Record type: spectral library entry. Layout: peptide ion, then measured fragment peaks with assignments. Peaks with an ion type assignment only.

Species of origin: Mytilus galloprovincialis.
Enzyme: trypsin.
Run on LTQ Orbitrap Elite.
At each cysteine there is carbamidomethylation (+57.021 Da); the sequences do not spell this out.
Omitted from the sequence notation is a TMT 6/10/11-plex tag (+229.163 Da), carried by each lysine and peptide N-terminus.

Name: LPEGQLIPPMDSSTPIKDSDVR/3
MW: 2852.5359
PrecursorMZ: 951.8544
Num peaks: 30
101.07 46 imm Q
175.12 139 y1+
186.09 78 internal-GQ
199.11 49 internal-TP
227.10 97 internal-PE
230.17 999 intact tag
257.16 51 y2-NH3+
274.19 857 y2+
284.12 114 internal-PEG
315.26 349 a1+
343.25 612 b1+
344.13 64 internal-PMD
412.18 325 internal-PEGQ
441.18 69 internal-PPMD
476.25 186 y4+
525.27 125 internal-PEGQL
569.35 299 b3+
626.37 194 b4+
726.44 223 a5+
754.43 990 b5+
839.52 238 a6+
867.51 641 b6+
885.49 79 internal-PIKDSD
888.95 103 y14++
980.60 165 b7+
1141.63 75 y8-NH3+
1158.66 234 y8+
1416.75 46 y11-NH3+
1433.79 151 y11+
1679.84 57 y13+
Match confidence: confident, 99%

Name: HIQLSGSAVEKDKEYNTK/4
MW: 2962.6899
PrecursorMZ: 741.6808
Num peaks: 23
110.07 89 imm H
184.12 49 b1++
230.17 999 intact tag
339.23 137 a1+
367.23 518 b1+
376.28 139 y1+
452.32 47 a2+
477.32 78 y2+
480.31 194 b2+
580.38 33 a3+
591.37 79 y3+
608.37 321 b3+
721.45 57 b4+
754.43 82 y4+
808.48 44 b5+
883.48 48 y5+
1023.56 49 b8+
1240.72 181 y6+
1251.68 45 b10+
1355.74 38 y7+
1723.97 31 b12+
1842.05 55 y9+
2243.25 146 y14+
Match confidence: confident, 99%

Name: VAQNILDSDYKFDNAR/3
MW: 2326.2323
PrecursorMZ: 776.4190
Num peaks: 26
101.07 30 imm Q
120.08 33 imm F
136.08 66 imm Y
158.09 43 y1-NH3+
175.12 199 y1+
229.13 33 y2-NH3+
230.17 999 intact tag
246.16 40 y2+
301.24 202 a1+
314.15 77 internal-AQN
329.24 270 b1+
343.17 69 y3-NH3+
360.20 386 y3+
400.28 214 b2+
500.34 35 a3+
528.33 244 b3+
571.81 40 y7++
614.38 67 a4+
622.30 53 y5+
642.38 398 b4+
672.84 67 y9++
755.46 118 b5+
1142.61 73 y7+
1344.67 62 y9+
1459.71 69 y10+
1572.78 65 y11+
Match confidence: confident, 99%

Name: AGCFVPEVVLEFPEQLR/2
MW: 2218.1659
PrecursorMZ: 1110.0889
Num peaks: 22
175.12 462 y1+
230.17 691 intact tag
273.21 139 a1+
301.21 245 b1+
326.17 447 internal-VPE
355.16 326 internal-PEQ
358.23 188 b2+
416.26 167 y3+
425.24 230 internal-VPEV
490.26 324 a3+
518.26 642 b3+
625.33 165 y5-NH3+
637.33 829 a4+
665.33 625 b4+
736.40 327 a5+
764.39 564 b5+
789.42 323 y6+
990.48 246 b7+
1031.54 199 y8+
1089.56 140 b8+
1455.78 999 y12+
1701.90 169 y14+
Match confidence: confident, 99%

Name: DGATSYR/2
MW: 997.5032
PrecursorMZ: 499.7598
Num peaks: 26
112.09 89 imm R-NH3
136.08 999 imm Y
158.09 266 y1-NH3+
175.12 776 y1+
212.10 53 internal-GAT-H2O
230.11 56 internal-GAT
230.17 259 intact tag
290.14 42 y5-H2O++
321.16 325 y2-NH3+
338.18 126 y2+
345.20 190 b1+
374.22 47 a2+
402.22 324 b2+
408.19 103 y3-NH3+
425.21 75 y3+
473.26 523 b3+
526.26 101 y4+
546.31 134 a4+
556.29 178 b4-H2O+
574.30 536 b4+
597.29 41 y5+
633.34 318 a5+
643.32 203 b5-H2O+
654.32 964 y6+
661.34 384 b5+
998.51 505 precursor+
Match confidence: confident, 99%

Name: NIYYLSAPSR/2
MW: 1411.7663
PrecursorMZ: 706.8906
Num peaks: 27
136.08 377 imm Y
175.12 312 y1+
230.17 999 intact tag
245.12 164 y2-NH3+
316.22 186 a1+
342.18 478 y3-NH3+
344.21 556 b1+
346.18 41 internal-YLS-H2O
359.20 174 y3+
364.19 50 internal-YLS
413.21 72 y4-NH3+
429.30 246 a2+
430.24 94 y4+
440.22 64 internal-IYY
457.30 300 b2+
517.27 87 y5+
592.36 93 a3+
620.36 545 b3+
630.36 72 y6+
783.42 407 b4+
793.42 144 y7+
896.51 148 b5+
956.48 203 y8+
965.53 77 b6-H2O+
966.52 43 b6-NH3+
983.54 91 b6+
1069.56 88 y9+
Match confidence: confident, 99%